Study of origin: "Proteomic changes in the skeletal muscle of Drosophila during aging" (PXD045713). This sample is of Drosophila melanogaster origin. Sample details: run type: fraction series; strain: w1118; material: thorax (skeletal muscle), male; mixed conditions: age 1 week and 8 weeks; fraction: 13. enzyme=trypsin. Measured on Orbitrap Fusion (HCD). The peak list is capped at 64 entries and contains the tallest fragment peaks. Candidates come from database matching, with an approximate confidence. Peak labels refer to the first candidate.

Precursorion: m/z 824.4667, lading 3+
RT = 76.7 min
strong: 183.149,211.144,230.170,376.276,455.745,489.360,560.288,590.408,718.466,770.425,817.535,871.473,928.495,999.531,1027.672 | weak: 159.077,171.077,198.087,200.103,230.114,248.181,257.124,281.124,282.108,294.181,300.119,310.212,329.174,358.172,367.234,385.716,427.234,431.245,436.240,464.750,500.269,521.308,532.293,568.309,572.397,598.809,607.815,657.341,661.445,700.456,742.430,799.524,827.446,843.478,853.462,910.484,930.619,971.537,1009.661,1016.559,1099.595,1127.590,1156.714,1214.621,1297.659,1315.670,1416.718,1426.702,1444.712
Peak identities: 376.276 (y1 +K(+229.16)) | 489.360 (y2 +I) | 590.408 (y3 +T) | 661.445 (y4 +A) | 718.466 (y5 +G) | 817.535 (y6 +V) | 930.619 (y7 +I) | 1027.672 (y8 +P) | 1156.714 (y9 +E) | 431.245 (b2 +(+229.16)-SN) | 560.288 (b3 +E) | 657.341 (b4 +P) | 770.425 (b5 +L) | 871.473 (b6 +T) | 928.495 (b7 +G) | 999.531 (b8 +A) | 1127.590 (b9 +Q) | 1214.621 (b10 +S) | 1315.670 (b11 +T) | 1444.712 (b12 +E) | 572.397 (y3-H2O) | 700.456 (y5-H2O) | 799.524 (y6-H2O) | 1009.661 (y8-H2O) | 853.462 (b6-H2O) | 910.484 (b7-H2O) | 1297.659 (b11-H2O) | 1426.702 (b12-H2O) | 532.293 (a3) | 742.430 (a5) | 843.478 (a6) | 971.537 (a8) | 1099.595 (a9) | 1416.718 (a12) | 159.077 (int. TG) | 183.149 (int. PL-CO) | 200.103 (int. AQ) | 211.144 (int. PL) | 230.114 (int. TGA) | 257.124 (int. GAQ) | 310.212 (int. PIV) | 358.172 (int. TGAQ) | 367.234 (int. PIVG) | 568.309 (int. PLTGAQ) | 230.170 (cleaved tag)
Likeliest peptide: (+229.16)-SNEPLTGAQSTEPIVGATIK(+229.16) [very high]
Elemental formula: C102[13C]8H185N25[15N]2O36 | Explained intensity: 85% | Bond coverage: 18 of 19 | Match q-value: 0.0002 | Protein: Menage a trois, isoform A (metro, A1Z8G0) | Species: Drosophila melanogaster | Observed mass: 2470.378 Da